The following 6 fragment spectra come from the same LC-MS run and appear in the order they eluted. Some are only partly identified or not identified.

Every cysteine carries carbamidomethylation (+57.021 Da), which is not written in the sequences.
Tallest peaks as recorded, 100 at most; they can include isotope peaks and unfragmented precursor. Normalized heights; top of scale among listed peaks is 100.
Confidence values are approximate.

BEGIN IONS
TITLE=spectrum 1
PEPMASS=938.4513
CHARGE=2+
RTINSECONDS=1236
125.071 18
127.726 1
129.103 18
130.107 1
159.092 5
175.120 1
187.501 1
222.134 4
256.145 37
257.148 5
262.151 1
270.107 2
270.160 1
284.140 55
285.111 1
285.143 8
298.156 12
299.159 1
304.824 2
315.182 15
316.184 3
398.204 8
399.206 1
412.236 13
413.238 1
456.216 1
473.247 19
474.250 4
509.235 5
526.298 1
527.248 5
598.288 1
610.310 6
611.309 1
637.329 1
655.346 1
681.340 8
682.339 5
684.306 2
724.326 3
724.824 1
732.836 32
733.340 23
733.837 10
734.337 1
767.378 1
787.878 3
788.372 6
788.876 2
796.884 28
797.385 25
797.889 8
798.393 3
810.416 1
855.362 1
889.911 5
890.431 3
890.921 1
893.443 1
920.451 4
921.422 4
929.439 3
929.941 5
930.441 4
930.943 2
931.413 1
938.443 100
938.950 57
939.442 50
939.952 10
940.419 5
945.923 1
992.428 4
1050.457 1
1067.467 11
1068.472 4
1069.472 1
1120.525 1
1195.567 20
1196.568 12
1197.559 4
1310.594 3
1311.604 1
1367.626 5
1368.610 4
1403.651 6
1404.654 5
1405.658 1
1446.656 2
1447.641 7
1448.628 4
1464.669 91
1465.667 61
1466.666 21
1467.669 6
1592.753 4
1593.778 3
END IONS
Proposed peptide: PWKPGDKEPCAHPNSR [high, 99%]
Chemical formula: C81H122N26O24S | Calculated monoisotopic mass: 1874.8846 Da | Mass error: +1.8 ppm | Bond coverage: 12 of 15 | Measured neutral mass: 1874.888 Da
Annotation:
y_13: 1464.669
y_13 13C: 1465.667
b_2: 284.140
a_2: 256.145
y_13 2+: 732.836
y_14 2+: 796.884
y_14 2+ 13C: 797.385
y_13 2+ 13C: 733.340
y_13 13C2: 1466.666
b_10: 1195.567
y_4: 473.247
int WK: 315.182
b_3: 412.236
b_10 13C: 1196.568
y_9: 1067.467
y_13 2+ 13C2: 733.837
int KPGD: 398.204
b_6: 681.340
b_2 13C: 285.143
y_14 2+ 13C2: 797.889
y_13-NH3: 1447.641
b_12: 1403.651
y_13 13C3: 1467.669
y_14-NH3 2+: 788.372
y_5: 610.310
y_12: 1367.626
W immonium: 159.092
a_2 13C: 257.148
b_12 13C: 1404.654
y_15 2+: 889.911
int PGDKE: 527.248
p-NH3 2+: 929.941
b_6 13C: 682.339
b_8-H2O: 920.451
y_9 13C: 1068.472
y_14: 1592.753
y_4 13C: 474.250
p-NH3 2+ 13C: 930.441
int WK 13C: 316.184
p-H2O 2+: 929.439
y_13-NH3 2+: 724.326
y_14-H2O 2+: 787.878
y_14 2+ 13C3: 798.393
y_11: 1310.594
y_14-NH3 2+ 13C: 788.876
y_13-H2O: 1446.656
int PGD: 270.107
y_12 2+: 684.306
p-NH3 2+ 13C2: 930.943
y_13 2+ 13C3: 734.337
b_12 13C2: 1405.658
y_1: 175.120
y_2: 262.151
y_4-NH3: 456.216
y_13-NH3 2+ 13C: 724.824
b_3 13C: 413.238
b_10 2+: 598.288
y_9 13C2: 1069.472
y_5 13C: 611.309
int KPGD 13C: 399.206
y_11 13C: 1311.604
y_9-NH3: 1050.457

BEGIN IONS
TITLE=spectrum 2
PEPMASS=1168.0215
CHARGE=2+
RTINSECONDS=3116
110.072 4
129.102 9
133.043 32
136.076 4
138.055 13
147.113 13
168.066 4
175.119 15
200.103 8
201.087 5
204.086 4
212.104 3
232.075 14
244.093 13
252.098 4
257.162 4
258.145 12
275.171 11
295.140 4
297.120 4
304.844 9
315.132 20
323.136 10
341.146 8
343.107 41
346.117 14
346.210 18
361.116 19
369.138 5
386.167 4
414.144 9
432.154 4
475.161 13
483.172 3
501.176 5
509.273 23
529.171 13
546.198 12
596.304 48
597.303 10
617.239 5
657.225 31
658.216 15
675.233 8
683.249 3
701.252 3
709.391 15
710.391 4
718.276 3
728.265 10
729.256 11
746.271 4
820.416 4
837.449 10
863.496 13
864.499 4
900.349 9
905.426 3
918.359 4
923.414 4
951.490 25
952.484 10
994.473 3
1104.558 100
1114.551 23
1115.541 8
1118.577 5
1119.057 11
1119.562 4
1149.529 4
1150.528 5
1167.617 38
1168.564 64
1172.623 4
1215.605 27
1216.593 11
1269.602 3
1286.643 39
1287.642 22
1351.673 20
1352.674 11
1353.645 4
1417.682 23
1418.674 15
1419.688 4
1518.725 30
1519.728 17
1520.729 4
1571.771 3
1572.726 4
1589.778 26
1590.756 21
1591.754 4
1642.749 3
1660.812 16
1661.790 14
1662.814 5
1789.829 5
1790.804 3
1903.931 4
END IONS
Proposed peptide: EACANEAATMATYNQLSYAQK [high, 99%]
Chemical formula: C97H151N27O36S2 | Calculated monoisotopic mass: 2334.0256 Da | Mass error: +1.2 ppm | Bond coverage: 19 of 20 | Measured neutral mass: 2334.028 Da
Annotation:
y_5: 596.304
b_3-H2O: 343.107
y_11: 1286.643
C(cam) immonium: 133.043
b_6-H2O: 657.225
y_13: 1518.725
y_10: 1215.605
y_14: 1589.778
y_8: 951.490
y_12: 1417.682
y_4: 509.273
y_9: 1114.551
y_11 13C: 1287.642
int ANE: 315.132
b_3: 361.116
y_3: 346.210
y_13 13C: 1519.728
y_15: 1660.812
b_6-NH3: 658.216
y_6: 709.391
y_12 13C: 1418.674
int CAN: 346.117
int AC: 232.075
int NE: 244.093
b_5-NH3: 529.171
y_1: 147.113
int CANE: 475.161
y_2-NH3: 258.145
b_5: 546.198
b_7-NH3: 729.256
y_2: 275.171
y_7: 837.449
b_7-H2O: 728.265
y_5 13C: 597.303
b_4-H2O: 414.144
b_9-H2O: 900.349
y_1-H2O: 129.102
int AQ: 200.103
b_6: 675.233
y_16: 1789.829
b_2: 201.087
b_4: 432.154
y_2-H2O: 257.162
y_14-NH3: 1572.726
int ANE-H2O: 297.120
int ANEA: 386.167
Y immonium: 136.076
y_6 13C: 710.391
b_7: 746.271
b_9: 918.359
y_7-NH3: 820.416
y_13 13C2: 1520.729
y_12 13C2: 1419.688
y_14-H2O: 1571.771
y_11-NH3: 1269.602

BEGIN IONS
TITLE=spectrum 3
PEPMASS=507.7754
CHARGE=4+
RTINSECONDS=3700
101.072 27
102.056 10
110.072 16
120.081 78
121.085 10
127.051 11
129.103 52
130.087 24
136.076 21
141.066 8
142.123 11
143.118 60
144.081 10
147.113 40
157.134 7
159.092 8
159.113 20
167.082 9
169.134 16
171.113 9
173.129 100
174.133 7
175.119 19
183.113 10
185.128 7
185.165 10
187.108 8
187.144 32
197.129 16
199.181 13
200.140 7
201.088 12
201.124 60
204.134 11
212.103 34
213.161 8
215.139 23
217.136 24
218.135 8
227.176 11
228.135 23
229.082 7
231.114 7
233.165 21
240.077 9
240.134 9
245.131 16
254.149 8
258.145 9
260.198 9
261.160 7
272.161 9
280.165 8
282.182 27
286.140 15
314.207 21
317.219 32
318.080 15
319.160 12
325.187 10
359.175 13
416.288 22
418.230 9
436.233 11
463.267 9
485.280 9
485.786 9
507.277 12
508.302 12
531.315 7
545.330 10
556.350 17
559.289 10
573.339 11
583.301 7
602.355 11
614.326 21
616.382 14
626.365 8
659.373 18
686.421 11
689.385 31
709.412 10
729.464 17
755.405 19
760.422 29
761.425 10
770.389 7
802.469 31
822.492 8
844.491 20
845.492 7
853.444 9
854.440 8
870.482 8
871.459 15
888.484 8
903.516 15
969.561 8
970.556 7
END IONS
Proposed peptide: TVLMNPNIASVQTNEVGLK [high, 99%]
Chemical formula: C87H150N24O29S | Calculated monoisotopic mass: 2027.0721 Da | Mass error: +0.2 ppm | Bond coverage: 12 of 18 | Measured neutral mass: 2027.072 Da
Annotation:
a_2: 173.129
b_2: 201.124
y_1-H2O: 129.103
y_1: 147.113
y_3: 317.219
y_7: 760.422
Q immonium: 101.072
y_1-NH3: 130.087
y_4: 416.288
b_3: 314.207
y_3 2+: 159.113
y_6: 659.373
int EVG: 286.140
y_8-NH3: 871.459
int LMN: 359.175
y_8-NH3 2+: 436.233
y_7 13C: 761.425
E immonium: 102.056
y_5: 545.330
b_5: 559.289
int PNI: 325.187
b_2-H2O: 183.113
int ASV-H2O: 240.134
int ASV: 258.145
y_2: 260.198
int IAS: 272.161
y_8: 888.484
int IAS-H2O: 254.149
a_2 13C: 174.133
b_7: 770.389

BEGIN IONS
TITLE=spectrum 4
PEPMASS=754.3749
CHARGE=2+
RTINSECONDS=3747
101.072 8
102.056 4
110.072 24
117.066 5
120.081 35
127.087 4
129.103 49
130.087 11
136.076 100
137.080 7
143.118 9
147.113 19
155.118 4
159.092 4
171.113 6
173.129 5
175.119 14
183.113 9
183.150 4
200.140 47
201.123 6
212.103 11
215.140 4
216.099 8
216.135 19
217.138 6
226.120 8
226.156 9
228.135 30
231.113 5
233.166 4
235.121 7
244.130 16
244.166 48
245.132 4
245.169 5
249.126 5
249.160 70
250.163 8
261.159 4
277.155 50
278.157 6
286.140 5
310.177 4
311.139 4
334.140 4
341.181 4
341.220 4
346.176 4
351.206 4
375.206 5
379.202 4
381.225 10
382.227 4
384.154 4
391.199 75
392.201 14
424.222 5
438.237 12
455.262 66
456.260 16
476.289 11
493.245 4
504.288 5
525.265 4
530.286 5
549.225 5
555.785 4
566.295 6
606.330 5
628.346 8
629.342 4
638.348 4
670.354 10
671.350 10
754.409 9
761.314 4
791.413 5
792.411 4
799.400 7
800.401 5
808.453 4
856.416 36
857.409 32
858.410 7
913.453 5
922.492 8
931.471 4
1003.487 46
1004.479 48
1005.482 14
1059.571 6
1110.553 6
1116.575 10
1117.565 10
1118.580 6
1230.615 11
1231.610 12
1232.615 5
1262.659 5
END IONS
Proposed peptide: YLNIFGESQPNPK at M+1 [medium, 70%]; YLN[+0.9840]IFGESQPNPK [very low, 20%]
Measured neutral mass: 1506.735 Da (M+1 peak)
Annotation, assuming the first:
Y immonium: 136.076
b_3: 391.199
a_2: 249.160
y_4: 455.262
b_2: 277.155
y_1-H2O: 129.103
y_2: 244.166
int LN-CO: 200.140
y_9: 1003.487
y_8: 856.416
F immonium: 120.081
int LN: 228.135
y_1: 147.113
b_3 13C: 392.201
y_11 13C: 1231.610
y_4-NH3: 438.237
int PN: 212.103
y_1-NH3: 130.087
y_11: 1230.615
y_6: 670.354
y_10: 1116.575
y_2-H2O: 226.156
a_2 13C: 250.163
int SQ: 216.099
Q immonium: 101.072
int QP: 226.120
Y immonium 13C: 137.080
y_7: 799.400
b_2 13C: 278.157
y_5-NH3: 566.295
int NIF: 375.206
y_11 13C2: 1232.615
y_2 13C: 245.169
y_7 13C: 800.401
int IF-CO: 233.166
int IF: 261.159
int LNI: 341.220
E immonium: 102.056
int FGE: 334.140
y_9-H2O 2+: 493.245
y_3-NH3: 341.181

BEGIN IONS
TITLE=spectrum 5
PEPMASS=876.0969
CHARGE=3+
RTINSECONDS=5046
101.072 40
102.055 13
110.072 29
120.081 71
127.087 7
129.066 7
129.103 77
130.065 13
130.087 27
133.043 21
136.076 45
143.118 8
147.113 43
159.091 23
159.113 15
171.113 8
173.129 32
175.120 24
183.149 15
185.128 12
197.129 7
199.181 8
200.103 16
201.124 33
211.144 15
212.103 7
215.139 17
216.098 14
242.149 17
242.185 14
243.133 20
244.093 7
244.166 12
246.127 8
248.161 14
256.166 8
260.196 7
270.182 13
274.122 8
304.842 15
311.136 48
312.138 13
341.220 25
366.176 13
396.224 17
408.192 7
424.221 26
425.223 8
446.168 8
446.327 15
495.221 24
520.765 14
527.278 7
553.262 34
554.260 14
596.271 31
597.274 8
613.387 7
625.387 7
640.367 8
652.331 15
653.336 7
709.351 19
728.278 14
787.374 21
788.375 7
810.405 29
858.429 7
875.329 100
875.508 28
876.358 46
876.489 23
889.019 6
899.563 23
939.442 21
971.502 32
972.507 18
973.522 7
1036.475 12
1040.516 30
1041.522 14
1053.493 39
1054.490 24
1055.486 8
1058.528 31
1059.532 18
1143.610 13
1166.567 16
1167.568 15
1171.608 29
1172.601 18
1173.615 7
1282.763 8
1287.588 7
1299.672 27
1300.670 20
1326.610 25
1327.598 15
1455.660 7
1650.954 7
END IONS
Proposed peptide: LCDRLELASLQCLNETLTSCTK at M+1 [fairly high, 90%]
Chemical formula: C107H185N31O39S3 | Calculated monoisotopic mass: 2624.2608 Da | Bond coverage: 16 of 21 | Measured neutral mass: 2625.269 Da (M+1 peak)
Annotation:
y_1-H2O: 129.103
y_1: 147.113
Q immonium: 101.072
y_9: 1053.493
b_8: 971.502
y_5: 596.271
b_9: 1058.528
b_9-H2O: 1040.516
b_10: 1171.608
y_7: 810.405
y_1-NH3: 130.087
b_11: 1299.672
y_11: 1326.610
y_4: 495.221
y_9 13C: 1054.490
y_8: 939.442
b_6: 787.374
C(cam) immonium: 133.043
b_11 13C: 1300.670
y_6: 709.351
b_8 13C: 972.507
b_9 13C: 1059.532
y_10: 1166.567
y_10 13C: 1167.568
b_9-H2O 2+: 520.765
b_9-H2O 13C: 1041.522
y_2: 248.161
E immonium: 102.055
y_9-NH3: 1036.475
y_9 13C2: 1055.486
a_2: 246.127
b_2: 274.122
y_5 13C: 597.274
y_3: 408.192
b_6 13C: 788.375

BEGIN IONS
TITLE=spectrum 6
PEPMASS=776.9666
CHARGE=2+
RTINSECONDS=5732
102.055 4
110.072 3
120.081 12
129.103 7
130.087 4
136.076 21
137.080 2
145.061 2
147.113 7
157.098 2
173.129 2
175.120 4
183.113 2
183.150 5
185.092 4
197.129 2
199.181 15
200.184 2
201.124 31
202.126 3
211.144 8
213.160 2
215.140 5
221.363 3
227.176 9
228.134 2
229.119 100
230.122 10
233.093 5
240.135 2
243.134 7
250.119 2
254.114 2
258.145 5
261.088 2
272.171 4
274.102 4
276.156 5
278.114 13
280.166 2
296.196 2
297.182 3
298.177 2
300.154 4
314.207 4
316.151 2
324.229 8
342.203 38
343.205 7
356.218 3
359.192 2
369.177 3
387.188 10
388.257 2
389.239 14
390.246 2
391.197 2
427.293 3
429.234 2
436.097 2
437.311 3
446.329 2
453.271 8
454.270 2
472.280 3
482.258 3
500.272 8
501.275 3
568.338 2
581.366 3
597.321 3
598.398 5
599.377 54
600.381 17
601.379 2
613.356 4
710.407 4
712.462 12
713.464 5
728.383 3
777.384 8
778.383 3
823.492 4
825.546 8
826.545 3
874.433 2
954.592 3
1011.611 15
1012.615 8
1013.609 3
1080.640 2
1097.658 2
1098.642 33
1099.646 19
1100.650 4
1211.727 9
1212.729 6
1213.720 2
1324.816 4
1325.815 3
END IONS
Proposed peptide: VELLSGEILPILQ[+0.9840]K [high, 99%]
Chemical formula: C72H125N15O22 | Calculated monoisotopic mass: 1551.9124 Da | Mass error: +4.0 ppm | Bond coverage: 11 of 13 | Measured neutral mass: 1551.919 Da
Annotation:
b_2: 229.119
y_5: 599.377
b_3: 342.203
y_10: 1098.642
a_2: 201.124
y_10 13C: 1099.646
y_5 13C: 600.381
y_9: 1011.611
int LL-CO: 199.181
y_3: 389.239
y_6: 712.462
int LSGE: 387.188
b_2 13C: 230.122
y_11: 1211.727
int LL: 227.176
y_7: 825.546
int EILP: 453.271
int ILP: 324.229
y_9 13C: 1012.615
int LP: 211.144
int EL: 243.134
b_3 13C: 343.205
y_1: 147.113
y_1-H2O: 129.103
y_11 13C: 1212.729
y_2-H2O: 258.145
int LP-CO: 183.150
y_6 13C: 713.464
int EL-CO: 215.140
y_2: 276.156
int GEI: 300.154
int SGE: 274.102
a_3: 314.207
y_12: 1324.816
y_10 13C2: 1100.650
y_1-NH3: 130.087
E immonium: 102.055
y_8: 954.592
y_7 13C: 826.545
int ILPI: 437.311
b_7: 728.383
a_2 13C: 202.126
y_12 13C: 1325.815
int ELL: 356.218
y_5 13C2: 601.379
y_3 13C: 390.246
y_10-H2O: 1080.640
int LL-CO 13C: 200.184
int SG: 145.061

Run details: The origin of the sample is Homo sapiens. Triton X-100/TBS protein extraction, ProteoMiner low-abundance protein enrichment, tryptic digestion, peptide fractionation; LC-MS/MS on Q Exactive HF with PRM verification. Conditions of this sample: material: liver tissue; method: LC-MS/MS, Q Exactive HF. The enzyme used for digestion was trypsin. The peptide ions were fragmented by HCD.